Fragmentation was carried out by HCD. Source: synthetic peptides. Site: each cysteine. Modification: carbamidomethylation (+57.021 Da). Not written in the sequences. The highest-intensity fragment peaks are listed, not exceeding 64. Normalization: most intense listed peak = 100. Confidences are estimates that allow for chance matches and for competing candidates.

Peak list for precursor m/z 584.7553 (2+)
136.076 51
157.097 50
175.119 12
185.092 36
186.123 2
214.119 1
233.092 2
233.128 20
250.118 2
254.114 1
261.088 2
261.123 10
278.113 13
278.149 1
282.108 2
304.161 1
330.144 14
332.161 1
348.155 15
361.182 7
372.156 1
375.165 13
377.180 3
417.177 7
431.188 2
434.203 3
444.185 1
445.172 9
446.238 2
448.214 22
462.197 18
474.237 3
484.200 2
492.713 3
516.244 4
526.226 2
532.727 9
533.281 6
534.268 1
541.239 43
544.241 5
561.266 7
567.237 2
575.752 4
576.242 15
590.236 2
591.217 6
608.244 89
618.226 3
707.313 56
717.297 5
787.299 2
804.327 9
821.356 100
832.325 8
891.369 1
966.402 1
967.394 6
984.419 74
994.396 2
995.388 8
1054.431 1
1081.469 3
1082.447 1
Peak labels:
136.076 → immonium Y
157.097 → a2
175.119 → y1
185.092 → b2
186.123 → internal-NV-CO
214.119 → internal-NV
233.128 → internal-PY-CO
250.118 → internal-YN-CO
261.123 → internal-PY
278.113 → internal-YN
304.161 → y2
330.144 → b3-H2O
348.155 → b3
361.182 → y3
375.165 → internal-PYN
377.180 → internal-YNV
431.188 → y4-NH3
434.203 → a4
444.185 → b4-H2O
445.172 → b4-NH3
448.214 → y4
462.197 → b4
474.237 → internal-PYNV
484.200 → y8-NH3^2
492.713 → y8^2
532.727 → y9-NH3^2
541.239 → y9^2
544.241 → b5-NH3
561.266 → b5
575.752 → p-H2O^2
576.242 → p-NH3^2
590.236 → y5-H2O
591.217 → y5-NH3
608.244 → y5
707.313 → y6
804.327 → y7-NH3
821.356 → y7
966.402 → y8-H2O
967.394 → y8-NH3
984.419 → y8
994.396 → b9
1081.469 → y9
Call: SPYNVCSGER, 99%
PTMs: only the fixed ones | Molecular formula: C47H73N15O18S | Calculated monoisotopic mass: 1167.4979 Da | Intensity explained: 92% | Observed mass: 1167.496 Da